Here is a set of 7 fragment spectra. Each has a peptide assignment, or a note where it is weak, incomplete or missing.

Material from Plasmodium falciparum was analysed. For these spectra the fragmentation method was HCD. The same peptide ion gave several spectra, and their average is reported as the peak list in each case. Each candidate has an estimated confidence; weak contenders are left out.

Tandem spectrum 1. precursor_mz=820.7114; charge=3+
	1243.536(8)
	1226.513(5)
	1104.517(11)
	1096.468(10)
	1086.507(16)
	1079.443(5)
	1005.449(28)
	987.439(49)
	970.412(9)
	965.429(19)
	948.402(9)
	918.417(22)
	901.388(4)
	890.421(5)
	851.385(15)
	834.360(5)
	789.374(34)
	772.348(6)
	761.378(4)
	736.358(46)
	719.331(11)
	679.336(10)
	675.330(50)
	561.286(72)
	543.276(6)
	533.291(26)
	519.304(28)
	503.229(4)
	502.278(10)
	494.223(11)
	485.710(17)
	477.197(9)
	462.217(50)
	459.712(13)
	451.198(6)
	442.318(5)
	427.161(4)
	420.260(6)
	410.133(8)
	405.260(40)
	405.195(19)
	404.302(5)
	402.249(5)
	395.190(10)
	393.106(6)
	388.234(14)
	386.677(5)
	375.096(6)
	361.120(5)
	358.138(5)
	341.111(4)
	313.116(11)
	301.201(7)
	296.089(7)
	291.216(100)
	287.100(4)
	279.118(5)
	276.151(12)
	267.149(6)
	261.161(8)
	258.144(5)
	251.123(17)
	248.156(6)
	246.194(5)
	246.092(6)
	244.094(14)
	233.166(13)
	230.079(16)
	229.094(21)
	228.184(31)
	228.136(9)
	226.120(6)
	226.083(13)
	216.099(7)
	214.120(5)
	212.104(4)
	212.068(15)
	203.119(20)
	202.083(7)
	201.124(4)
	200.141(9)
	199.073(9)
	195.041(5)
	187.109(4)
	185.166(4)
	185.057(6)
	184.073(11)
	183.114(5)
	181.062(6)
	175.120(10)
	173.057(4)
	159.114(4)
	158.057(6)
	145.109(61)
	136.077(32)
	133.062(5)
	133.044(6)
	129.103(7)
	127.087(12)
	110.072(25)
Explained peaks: y1 +K[iTRAQ4plex] = 291.216, y2 +N = 405.260, y3 +N = 519.304, y4 +C[Carbamidomethyl] = 679.336, y5 +G = 736.358, y6 +D = 851.385, y7 +N = 965.429, y8 +M = 1096.468, y9 +F = 1243.536, b1 +[iTRAQ4plex]-M = 276.151, b2 +E = 405.195, b3 +G = 462.217, b4 +V = 561.286, b5 +N = 675.330, b6 +N = 789.374, b7 +E = 918.417, b8 +S = 1005.449, b9 +V = 1104.517, y2-NH3 = 388.234, y3-NH3 = 502.278, y5-NH3 = 719.331, y6-NH3 = 834.360, y7-NH3 = 948.402, y8-NH3 = 1079.443, y9-NH3 = 1226.513, b4-H2O = 543.276, b6-NH3 = 772.348, b7-NH3 = 901.388, b8-H2O = 987.439, b9-H2O = 1086.507, a1 = 248.156, a4 = 533.291, a6 = 761.378, a7 = 890.421, int SV-CO = 159.114, int DG = 173.057, int SV = 187.109, int ND-CO = 202.083, int VN = 214.120, int NE-CO = 216.099, int NE-H2O = 226.083, int NN = 229.094, int ND = 230.079, int IF-CO = 233.166, int NE = 244.094, int MN = 246.092, int FM-CO = 251.123, int IF = 261.161, int FM = 279.118, int NDG = 287.100, int NNE = 358.138, int MND = 361.120, C(cam) immonium = 133.044, intact tag = 145.109
Interpretation: [iTRAQ4plex]-MEGVNNESVIFMNDGC[Carbamidomethyl]NNK[iTRAQ4plex]
Confidence: 0.99
Bonds covered: 18 of 18

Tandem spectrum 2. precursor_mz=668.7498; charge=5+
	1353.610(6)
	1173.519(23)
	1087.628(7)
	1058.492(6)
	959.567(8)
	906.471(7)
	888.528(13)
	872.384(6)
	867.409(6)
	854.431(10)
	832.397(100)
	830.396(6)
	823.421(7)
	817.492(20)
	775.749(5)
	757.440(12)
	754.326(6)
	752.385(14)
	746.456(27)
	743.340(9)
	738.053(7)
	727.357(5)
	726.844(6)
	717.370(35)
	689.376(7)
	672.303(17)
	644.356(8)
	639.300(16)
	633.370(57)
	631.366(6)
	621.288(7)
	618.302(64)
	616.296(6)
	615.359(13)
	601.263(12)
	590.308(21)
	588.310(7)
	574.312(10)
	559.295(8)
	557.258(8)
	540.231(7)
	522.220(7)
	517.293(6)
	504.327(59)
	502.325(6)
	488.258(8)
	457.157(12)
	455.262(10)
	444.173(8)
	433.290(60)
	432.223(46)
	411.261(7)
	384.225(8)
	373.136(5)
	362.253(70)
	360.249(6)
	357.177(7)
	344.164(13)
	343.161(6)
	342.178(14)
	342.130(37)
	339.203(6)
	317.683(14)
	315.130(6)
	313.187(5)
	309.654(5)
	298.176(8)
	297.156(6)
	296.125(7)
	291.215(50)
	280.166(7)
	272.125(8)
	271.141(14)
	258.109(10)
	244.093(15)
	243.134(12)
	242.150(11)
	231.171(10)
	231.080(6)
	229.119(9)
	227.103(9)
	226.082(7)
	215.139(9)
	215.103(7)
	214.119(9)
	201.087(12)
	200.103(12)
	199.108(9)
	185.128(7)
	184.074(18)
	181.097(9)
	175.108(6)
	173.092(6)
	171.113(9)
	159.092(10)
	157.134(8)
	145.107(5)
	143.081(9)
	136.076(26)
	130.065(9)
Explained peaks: y1 +K[iTRAQ4plex] = 291.215, y2 +A = 362.253, y3 +A = 433.290, y4 +A = 504.327, y5 +E = 633.370, y6 +I = 746.456, y7 +A = 817.492, y8 +A = 888.528, y9 +A = 959.567, y11 +GA = 1087.628, b3 +[iTRAQ4plex]-GTE = 432.223, b4 +W = 618.302, b5 +V = 717.370, b6 +D = 832.397, b8 +PE = 1058.492, b9 +D = 1173.519, y5-H2O = 615.359, b11-H2O = 1353.610, a4 = 590.308, a5 = 689.376, int AA = 143.081, int IA-CO = 157.134, int LG = 171.113, int AE-CO = 173.092, int PT-H2O = 181.097, int IA = 185.128, int PT = 199.108, int GAA = 200.103, int AE = 201.087, int AAA = 214.119, int VD = 215.103, int EL-CO = 215.139, int EN-H2O = 226.082, int PE = 227.103, int LGA = 242.150, int EL = 243.134, int EN = 244.093, int GAAA = 271.141, int EAA = 272.125, int PTV-H2O = 280.166, int PTV = 298.176, int LGAA = 313.187, int AEN = 315.130, int DPE = 342.130, int EAAA = 343.161, int NEL = 357.177, int ENE = 373.136, int PTVI = 411.261, int AENE = 444.173, int DPED = 457.157, int PEDPT = 540.231, int PEDPTV = 639.300, W immonium = 159.092, intact tag = 145.107
Interpretation: [iTRAQ4plex]-GTEWVDPEDPTVIAENELLGAAAAIEAAAK[iTRAQ4plex]
Confidence: 0.99
Bonds covered: 16 of 29

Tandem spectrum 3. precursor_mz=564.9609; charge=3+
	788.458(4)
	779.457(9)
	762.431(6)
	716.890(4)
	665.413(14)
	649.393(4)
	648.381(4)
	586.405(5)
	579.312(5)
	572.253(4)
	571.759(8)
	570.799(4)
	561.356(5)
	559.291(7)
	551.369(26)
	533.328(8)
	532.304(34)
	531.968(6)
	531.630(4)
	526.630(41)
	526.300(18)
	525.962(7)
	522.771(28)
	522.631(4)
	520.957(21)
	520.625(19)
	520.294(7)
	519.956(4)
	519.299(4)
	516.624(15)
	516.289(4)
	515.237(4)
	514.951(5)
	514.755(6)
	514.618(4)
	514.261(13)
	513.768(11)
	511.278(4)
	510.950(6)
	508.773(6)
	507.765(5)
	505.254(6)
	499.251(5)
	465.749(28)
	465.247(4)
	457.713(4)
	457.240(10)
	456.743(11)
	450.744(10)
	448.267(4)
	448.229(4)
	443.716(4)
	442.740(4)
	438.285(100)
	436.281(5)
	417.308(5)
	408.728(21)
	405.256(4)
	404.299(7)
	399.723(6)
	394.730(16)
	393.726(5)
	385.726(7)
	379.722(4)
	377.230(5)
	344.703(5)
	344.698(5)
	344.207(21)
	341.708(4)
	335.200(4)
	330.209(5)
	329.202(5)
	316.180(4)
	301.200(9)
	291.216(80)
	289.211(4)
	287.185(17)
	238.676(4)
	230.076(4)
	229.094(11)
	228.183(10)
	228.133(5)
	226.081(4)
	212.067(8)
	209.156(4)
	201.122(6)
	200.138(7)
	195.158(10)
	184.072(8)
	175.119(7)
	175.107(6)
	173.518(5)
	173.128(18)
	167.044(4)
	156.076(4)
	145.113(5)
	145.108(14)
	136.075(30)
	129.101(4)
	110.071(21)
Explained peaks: y1 +K[iTRAQ4plex] = 291.216, y2 +F = 438.285, y3 +L = 551.369, y4 +N = 665.413, y5 +N = 779.457, b1 +[iTRAQ4plex]-K[iTRAQ4plex] = 417.308, b1^2 = 209.156, b5^2 = 457.713, b7^2 +NN = 571.759, y4-NH3 = 648.381, y5-NH3 = 762.431, b3-H3PO4^2 = 287.185, b4-H3PO4^2 = 344.207, b5-H3PO4^2 = 408.728, b6-H3PO4^2 = 465.749, b7-H3PO4^2 = 522.771, b8-H3PO4^2 = 579.312, parent-H3PO4^3 = 532.304, parent-NH3^3 = 559.291, int NL-CO = 200.138, int NL = 228.133, int NN = 229.094, intact tag = 145.108, b4-H3PO4^2 M+1 = 344.703, b7^2 M+1 = 572.253
Interpretation: [iTRAQ4plex]-K[iTRAQ4plex]SS[Phospho]NENNLFK[iTRAQ4plex]
Confidence: 0.80
Competing matches: [iTRAQ4plex]-K[iTRAQ4plex]S[Phospho]SNENNLFK[iTRAQ4plex] (confidence 0.20)
The fragments leave the site open.

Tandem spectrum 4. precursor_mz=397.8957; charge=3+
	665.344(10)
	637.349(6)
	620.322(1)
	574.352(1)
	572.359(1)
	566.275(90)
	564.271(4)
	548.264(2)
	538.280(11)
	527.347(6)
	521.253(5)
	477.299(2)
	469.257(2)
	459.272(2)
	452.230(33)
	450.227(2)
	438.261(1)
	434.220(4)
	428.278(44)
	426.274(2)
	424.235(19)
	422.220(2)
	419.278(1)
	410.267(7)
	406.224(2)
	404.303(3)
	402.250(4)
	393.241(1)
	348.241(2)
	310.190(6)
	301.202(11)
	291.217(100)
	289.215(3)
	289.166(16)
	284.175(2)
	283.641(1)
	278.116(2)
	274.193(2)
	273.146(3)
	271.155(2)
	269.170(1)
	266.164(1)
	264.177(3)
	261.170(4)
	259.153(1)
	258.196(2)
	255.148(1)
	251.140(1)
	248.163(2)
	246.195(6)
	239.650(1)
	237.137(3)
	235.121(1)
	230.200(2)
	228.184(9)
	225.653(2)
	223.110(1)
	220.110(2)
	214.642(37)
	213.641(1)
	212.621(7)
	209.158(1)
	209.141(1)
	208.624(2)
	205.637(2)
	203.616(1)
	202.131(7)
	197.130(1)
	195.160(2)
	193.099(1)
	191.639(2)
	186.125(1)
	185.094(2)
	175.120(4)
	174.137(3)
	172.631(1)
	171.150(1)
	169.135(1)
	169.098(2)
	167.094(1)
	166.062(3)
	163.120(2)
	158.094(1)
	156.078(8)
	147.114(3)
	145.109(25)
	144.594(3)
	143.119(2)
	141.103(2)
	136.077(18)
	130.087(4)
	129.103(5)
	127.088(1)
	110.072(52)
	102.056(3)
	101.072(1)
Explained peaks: y1 +K[iTRAQ4plex] = 291.217, y2 +H = 428.278, y2^2 = 214.642, y3 +V = 527.347, y3^2 = 264.177, b1 +[iTRAQ4plex]-G = 202.131, b2 +S = 289.166, b3 +Y = 452.230, b4 +N = 566.275, b5 +V = 665.344, y1-NH3 = 274.193, y2-H2O = 410.267, b2-H2O = 271.155, b3-H2O = 434.220, b4-H2O = 548.264, a1 = 174.137, a2 = 261.170, a3 = 424.235, a4 = 538.280, a5 = 637.349, int VH-CO = 209.141, int VH = 237.137, int YN = 278.116, H immonium = 110.072, Y immonium = 136.077, intact tag = 145.109
Interpretation: [iTRAQ4plex]-GSYNVVHK[iTRAQ4plex]
Confidence: 0.99
Bonds covered: 7 of 7

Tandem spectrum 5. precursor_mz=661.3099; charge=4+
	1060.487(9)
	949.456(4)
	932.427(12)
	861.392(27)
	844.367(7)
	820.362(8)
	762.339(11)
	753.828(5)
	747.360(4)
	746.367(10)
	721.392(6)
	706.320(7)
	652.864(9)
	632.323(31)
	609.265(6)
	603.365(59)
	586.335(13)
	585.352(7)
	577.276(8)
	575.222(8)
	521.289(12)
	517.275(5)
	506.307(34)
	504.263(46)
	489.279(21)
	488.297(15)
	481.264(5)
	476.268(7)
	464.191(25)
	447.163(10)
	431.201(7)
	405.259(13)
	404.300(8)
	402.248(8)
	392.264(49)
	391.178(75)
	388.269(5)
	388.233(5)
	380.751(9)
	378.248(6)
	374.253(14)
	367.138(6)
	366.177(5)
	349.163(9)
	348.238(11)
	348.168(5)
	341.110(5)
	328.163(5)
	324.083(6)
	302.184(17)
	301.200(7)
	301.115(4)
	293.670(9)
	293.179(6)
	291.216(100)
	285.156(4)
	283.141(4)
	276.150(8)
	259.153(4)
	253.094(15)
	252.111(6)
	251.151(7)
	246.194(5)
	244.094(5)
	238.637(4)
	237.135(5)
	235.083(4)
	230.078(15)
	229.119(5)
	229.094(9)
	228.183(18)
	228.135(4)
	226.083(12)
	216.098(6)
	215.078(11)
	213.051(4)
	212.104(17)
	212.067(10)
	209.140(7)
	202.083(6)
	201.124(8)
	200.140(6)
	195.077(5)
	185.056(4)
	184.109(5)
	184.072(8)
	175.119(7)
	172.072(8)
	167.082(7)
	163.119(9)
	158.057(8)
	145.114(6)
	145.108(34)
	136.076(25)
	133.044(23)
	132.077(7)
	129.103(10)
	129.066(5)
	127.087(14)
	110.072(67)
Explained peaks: y1 +K[iTRAQ4plex] = 291.216, y2 +T = 392.264, y3 +N = 506.307, y4 +P = 603.365, y4^2 = 302.184, b1 +[iTRAQ4plex]-M = 276.150, b2 +D = 391.178, b3 +I = 504.263, b4 +Q = 632.323, b5 +N = 746.367, b6 +D = 861.392, b7 +A = 932.427, b8 +Q = 1060.487, b12^2 = 762.339, y2-H2O = 374.253, y3-H2O = 488.297, y3-NH3 = 489.279, y4-H2O = 585.352, y4-NH3 = 586.335, y4-H2O^2 = 293.179, y4-NH3^2 = 293.670, b6-NH3 = 844.367, b12-NH3^2 = 753.828, a3 = 476.268, int PN-CO = 184.109, int DI-CO = 201.124, int ND-CO = 202.083, int PN = 212.104, int NT = 216.098, int EN-H2O = 226.083, int DI = 229.119, int ND = 230.078, int EN = 244.094, int NH = 252.111, int HD = 253.094, int NDA = 301.115, int PNH = 349.163, int HDL = 366.177, int NHD = 367.138, int PNHD = 464.191, int PNHDL = 577.276, int PNHDLE = 706.320, H immonium = 110.072, C(cam) immonium = 133.044, intact tag = 145.108, b5 M+1 = 747.360
Interpretation: [iTRAQ4plex]-MDIQNDAQPNHDLENC[Carbamidomethyl]PNTK[iTRAQ4plex]
Confidence: 0.99
Bonds covered: 13 of 19

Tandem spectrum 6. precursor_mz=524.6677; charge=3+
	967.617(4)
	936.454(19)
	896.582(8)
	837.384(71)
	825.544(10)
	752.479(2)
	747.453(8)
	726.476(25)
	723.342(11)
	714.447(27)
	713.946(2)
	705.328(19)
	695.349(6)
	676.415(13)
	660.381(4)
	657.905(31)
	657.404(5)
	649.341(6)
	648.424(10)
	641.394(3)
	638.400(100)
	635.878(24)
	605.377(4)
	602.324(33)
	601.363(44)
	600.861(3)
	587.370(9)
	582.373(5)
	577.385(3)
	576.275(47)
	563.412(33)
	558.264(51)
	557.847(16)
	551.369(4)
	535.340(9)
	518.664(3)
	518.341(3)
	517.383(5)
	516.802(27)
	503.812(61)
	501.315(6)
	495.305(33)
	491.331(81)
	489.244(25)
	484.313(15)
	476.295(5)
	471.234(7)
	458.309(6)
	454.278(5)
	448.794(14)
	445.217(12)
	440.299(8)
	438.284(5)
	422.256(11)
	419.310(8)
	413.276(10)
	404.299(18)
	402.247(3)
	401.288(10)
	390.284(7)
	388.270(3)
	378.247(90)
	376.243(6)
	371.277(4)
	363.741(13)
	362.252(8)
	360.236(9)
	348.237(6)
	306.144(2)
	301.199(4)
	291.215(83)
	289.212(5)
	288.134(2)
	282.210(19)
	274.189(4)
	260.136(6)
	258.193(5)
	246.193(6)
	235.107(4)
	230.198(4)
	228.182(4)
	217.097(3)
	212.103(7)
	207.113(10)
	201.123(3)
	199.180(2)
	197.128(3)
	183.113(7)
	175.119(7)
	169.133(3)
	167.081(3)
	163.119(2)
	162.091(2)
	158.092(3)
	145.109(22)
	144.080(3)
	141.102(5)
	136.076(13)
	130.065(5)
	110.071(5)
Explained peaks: y1 +K[iTRAQ4plex] = 291.215, y2 +K[iTRAQ4plex] = 563.412, y2^2 = 282.210, y3 +Y = 726.476, y3^2 = 363.741, y4 +V = 825.544, y4^2 = 413.276, y5 +A = 896.582, y5^2 = 448.794, y6 +A = 967.617, y6^2 = 484.313, y7^2 +F = 557.847, y8^2 +S = 601.363, y9^2 +I = 657.905, b1 +[iTRAQ4plex]-L = 258.193, b2 +I = 371.277, b3 +S = 458.309, b4 +F = 605.377, b5 +A = 676.415, b6 +A = 747.453, b9^2 +VYK[iTRAQ4plex] = 641.394, y1-NH3 = 274.189, b3-H2O = 440.299, b4-H2O = 587.370, a1 = 230.198, a4 = 577.385, a5 = 648.424, parent-H2O^3 = 518.664, int SFA-H2O = 288.134, int SFA = 306.144, int VYK[iTRAQ4plex] = 535.340, Y immonium = 136.076, intact tag = 145.109
Interpretation: [iTRAQ4plex]-LISFAAVYK[iTRAQ4plex]K[iTRAQ4plex]
Confidence: 0.99
Bonds covered: 9 of 9

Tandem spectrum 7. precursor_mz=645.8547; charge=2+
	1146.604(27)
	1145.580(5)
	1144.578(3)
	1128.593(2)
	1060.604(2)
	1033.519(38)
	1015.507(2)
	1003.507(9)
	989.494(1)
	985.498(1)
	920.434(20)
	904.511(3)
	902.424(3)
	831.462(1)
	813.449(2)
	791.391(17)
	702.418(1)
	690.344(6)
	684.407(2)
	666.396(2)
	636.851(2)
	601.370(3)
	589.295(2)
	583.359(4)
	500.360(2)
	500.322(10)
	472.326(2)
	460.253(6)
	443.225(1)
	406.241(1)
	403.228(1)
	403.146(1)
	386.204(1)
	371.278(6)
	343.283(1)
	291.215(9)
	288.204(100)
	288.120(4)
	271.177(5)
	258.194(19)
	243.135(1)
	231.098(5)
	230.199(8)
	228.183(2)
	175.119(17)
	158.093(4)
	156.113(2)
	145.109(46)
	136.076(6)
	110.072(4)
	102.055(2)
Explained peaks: y1 +R = 175.119, y2 +L = 288.204, y3 +D = 403.228, y4 +G = 460.253, y5 +E = 589.295, y6 +T = 690.344, y7 +T = 791.391, y8 +E = 920.434, y9 +I = 1033.519, b1 +[iTRAQ4plex]-I = 258.194, b2 +I = 371.278, b3 +E = 500.322, b4 +T = 601.370, b5 +T = 702.418, b6 +E = 831.462, b8 +GD = 1003.507, y1-NH3 = 158.093, y2-NH3 = 271.177, y3-NH3 = 386.204, y4-NH3 = 443.225, y8-H2O = 902.424, y9-H2O = 1015.507, b4-H2O = 583.359, b5-H2O = 684.407, b6-H2O = 813.449, b8-H2O = 985.498, a1 = 230.199, a2 = 343.283, a3 = 472.326, parent-H2O^2 = 636.851, int ET = 231.098, int IE = 243.135, int TEG = 288.120, int TEGD = 403.146, E immonium = 102.055, intact tag = 145.109
Interpretation: [iTRAQ4plex]-IIETTEGDLR
Confidence: 0.99
Bonds covered: 9 of 9